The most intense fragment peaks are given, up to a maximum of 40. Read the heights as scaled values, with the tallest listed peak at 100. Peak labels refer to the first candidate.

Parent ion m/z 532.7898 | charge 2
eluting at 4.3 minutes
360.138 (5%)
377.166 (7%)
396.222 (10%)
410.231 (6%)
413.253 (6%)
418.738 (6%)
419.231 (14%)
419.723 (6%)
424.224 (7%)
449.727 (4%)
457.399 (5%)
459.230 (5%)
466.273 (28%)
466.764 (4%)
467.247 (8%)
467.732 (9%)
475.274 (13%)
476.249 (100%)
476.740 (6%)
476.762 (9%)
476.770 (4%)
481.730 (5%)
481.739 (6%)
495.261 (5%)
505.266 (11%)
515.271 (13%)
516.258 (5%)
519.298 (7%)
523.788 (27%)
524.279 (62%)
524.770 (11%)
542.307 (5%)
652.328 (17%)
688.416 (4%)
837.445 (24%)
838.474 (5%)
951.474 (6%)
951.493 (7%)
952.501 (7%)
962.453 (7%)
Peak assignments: 377.17 y3 +KDD, 505.27 y4 +K, 652.33 y5 +F, 837.45 y7 +GK, 419.23 y7^2, 951.49 y8 +N, 476.25 y8^2, 413.25 b4, 688.42 b6 +FK, 466.27 b8^2 +KD, 360.14 y3-NH3, 467.25 y8-H2O^2, 467.73 y8-NH3^2, 396.22 b4-NH3, 542.31 b5-H2O, 523.79 precursor-H2O^2, 524.28 precursor-NH3^2, 952.50 y8 isotope
Candidate peptides:
#1 INGKFKKDD (prob. 0.99)
Theoretical neutral mass: 1063.5662 Da
Intensity explained: 71%
Bond coverage: 6 of 8
Source protein: Cytochrome b-c1 complex subunit 10 (Uqcr11, Q9CPX8)
Protein positions: 48-56
Protein's organism: Mus musculus
Observed mass: 1063.565 Da
Stretches of unproven order: G3-K4, K7-D8

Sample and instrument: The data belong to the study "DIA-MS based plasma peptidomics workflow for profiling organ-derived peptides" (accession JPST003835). Source organism: Mus musculus. No digest: the peptides were measured without adding a protease. Instrument = timsTOF HT.